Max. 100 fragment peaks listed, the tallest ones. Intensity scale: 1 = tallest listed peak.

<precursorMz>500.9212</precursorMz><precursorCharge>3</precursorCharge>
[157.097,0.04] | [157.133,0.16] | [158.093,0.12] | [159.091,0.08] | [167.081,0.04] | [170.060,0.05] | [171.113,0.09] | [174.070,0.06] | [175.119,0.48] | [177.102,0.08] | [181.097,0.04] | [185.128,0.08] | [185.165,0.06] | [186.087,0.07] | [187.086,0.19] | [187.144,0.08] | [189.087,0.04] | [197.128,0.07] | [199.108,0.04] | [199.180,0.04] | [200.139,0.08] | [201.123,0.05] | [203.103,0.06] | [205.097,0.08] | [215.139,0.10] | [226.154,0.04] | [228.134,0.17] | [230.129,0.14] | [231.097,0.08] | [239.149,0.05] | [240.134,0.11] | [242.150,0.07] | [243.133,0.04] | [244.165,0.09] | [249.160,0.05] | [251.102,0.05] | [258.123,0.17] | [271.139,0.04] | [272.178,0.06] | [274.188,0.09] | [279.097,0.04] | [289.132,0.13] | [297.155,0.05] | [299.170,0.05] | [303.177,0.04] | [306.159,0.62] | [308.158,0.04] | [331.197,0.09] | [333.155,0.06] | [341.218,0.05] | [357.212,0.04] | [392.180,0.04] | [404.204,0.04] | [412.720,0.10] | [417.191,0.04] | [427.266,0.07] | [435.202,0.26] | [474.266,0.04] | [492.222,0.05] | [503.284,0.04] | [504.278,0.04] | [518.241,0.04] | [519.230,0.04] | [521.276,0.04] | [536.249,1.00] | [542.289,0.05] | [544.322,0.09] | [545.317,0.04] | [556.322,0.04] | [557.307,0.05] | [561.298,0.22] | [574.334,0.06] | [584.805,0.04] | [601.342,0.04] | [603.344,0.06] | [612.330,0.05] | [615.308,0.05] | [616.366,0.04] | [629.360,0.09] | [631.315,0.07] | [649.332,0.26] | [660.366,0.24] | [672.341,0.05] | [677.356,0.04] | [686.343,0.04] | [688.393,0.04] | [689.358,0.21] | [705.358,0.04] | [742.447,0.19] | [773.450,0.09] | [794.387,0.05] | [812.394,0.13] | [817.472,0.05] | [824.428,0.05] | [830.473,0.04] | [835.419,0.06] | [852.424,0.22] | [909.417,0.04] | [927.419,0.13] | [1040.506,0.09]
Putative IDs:
#1 FGQKLDYLTEMR - 0.99
Molecular formula: C67H105N17O20S | Intensity explained: 54% | Cleavages seen: 10 of 11 | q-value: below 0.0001 | Protein: Exodeoxyribonuclease III, putative (SPO3425, Q5LMY7) | Protein positions: 123-134 | Protein's organism: Ruegeria pomeroyi | Order not shown by the fragments: F1-G2
Fragment ions:
536.25 y4
306.16 y2
175.12 y1
649.33 y5
435.20 y3
852.42 b7
689.36 b6
187.09 b2-H2O
289.13 y2-NH3
812.39 y6
927.42 y7
158.09 y1-NH3
215.14 int. LT
1040.51 y8
205.10 b2
231.10 int. TE
177.10 a2
187.14 int. LT-CO
186.09 int. GQ
427.27 int. GQKL
197.13 int. LT-H2O
333.16 b3
574.33 b5
203.10 int. TE-CO
824.43 a7
251.10 int. DY-CO
557.31 b5-NH3
794.39 y6-H2O
392.18 int. LDY
518.24 y4-H2O
357.21 int. KLD
556.32 b5-H2O
909.42 y7-H2O
279.10 int. DY
584.81 y9^2+
417.19 y3-H2O

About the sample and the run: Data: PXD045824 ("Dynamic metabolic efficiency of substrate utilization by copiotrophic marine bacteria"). Species in the dataset: Alteromonas macleodii and Ruegeria pomeroyi DSS-3. Digestion of the proteins employed trypsin. Instrument used: Orbitrap Fusion.